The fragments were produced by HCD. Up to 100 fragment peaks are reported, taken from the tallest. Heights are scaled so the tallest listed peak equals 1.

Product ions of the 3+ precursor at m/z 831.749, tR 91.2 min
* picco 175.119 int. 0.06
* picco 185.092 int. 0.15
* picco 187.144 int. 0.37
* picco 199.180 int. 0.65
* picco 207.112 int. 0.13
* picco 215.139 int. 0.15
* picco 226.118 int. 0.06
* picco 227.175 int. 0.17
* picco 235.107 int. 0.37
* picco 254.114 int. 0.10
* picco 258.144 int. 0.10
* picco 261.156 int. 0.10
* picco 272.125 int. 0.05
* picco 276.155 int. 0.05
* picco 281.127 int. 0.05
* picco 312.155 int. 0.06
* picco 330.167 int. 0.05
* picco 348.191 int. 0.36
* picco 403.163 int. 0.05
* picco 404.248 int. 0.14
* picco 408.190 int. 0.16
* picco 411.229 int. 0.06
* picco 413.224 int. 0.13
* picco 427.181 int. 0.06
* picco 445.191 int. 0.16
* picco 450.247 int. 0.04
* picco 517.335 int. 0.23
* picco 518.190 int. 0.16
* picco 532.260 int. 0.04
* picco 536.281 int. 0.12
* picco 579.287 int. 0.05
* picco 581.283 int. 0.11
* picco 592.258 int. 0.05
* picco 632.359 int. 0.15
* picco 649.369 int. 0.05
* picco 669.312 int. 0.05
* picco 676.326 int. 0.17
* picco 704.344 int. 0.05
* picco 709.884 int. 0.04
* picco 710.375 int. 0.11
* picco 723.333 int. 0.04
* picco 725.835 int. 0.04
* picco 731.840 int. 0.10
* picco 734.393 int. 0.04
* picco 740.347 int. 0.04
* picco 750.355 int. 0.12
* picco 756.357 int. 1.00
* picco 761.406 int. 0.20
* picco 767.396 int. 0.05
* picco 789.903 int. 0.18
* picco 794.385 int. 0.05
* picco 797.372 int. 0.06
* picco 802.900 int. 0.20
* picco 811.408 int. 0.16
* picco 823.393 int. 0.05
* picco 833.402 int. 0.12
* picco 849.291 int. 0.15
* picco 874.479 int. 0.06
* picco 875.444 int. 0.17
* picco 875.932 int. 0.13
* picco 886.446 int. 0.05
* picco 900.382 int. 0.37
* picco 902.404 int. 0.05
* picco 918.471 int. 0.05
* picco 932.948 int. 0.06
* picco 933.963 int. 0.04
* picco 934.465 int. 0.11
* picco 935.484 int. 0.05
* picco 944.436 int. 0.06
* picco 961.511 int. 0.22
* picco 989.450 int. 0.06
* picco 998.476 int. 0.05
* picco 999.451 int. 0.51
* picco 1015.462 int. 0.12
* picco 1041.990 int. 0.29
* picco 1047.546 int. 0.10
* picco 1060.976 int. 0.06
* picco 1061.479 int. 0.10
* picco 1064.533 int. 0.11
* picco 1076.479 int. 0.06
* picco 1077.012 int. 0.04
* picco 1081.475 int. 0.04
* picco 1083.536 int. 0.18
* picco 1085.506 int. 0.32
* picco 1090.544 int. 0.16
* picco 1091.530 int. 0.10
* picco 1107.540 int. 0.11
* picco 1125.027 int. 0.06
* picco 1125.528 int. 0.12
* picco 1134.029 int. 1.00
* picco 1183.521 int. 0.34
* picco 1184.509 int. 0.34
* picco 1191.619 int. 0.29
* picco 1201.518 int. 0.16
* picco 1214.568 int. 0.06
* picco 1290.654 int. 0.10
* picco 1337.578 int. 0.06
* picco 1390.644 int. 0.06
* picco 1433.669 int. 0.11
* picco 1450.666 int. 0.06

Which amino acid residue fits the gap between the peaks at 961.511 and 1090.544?
A difference of 129.033 is observed; it matches glutamate (E), residue mass 129.043.

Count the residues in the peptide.
Peptide length = 22 residues.

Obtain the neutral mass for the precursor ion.
2492.225 Da, i.e. (m/z − 1.00728) × 3.

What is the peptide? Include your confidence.
LIPSSMDSEDKVTESIEDIKEK
Estimated probability: 99%

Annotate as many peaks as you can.
ion	m/z
y20+++	756.357
y20++	1134.029
a2	199.180
y19++	1085.506
y18++	1041.990
y10	1191.619
y4	517.335
y8	961.511
y6	761.406
y15++	875.444
b2	227.175
internal SIED	445.191
y9	1090.544
internal PSSMD	518.190
y5	632.359
y3	404.248
y20-NH3++	1125.528
y2-H2O	258.144
y11	1290.654
internal PSS-H2O	254.114
y7	874.479
y20-H2O++	1125.027
y16++	932.948
internal VTE-H2O	312.155
y17-H2O++	989.450
y13++	767.396
y17++	998.476
internal PSS	272.125
internal VTE	330.167
internal PSSM	403.163
y2	276.155
y19-NH3++	1077.012
y12++	709.884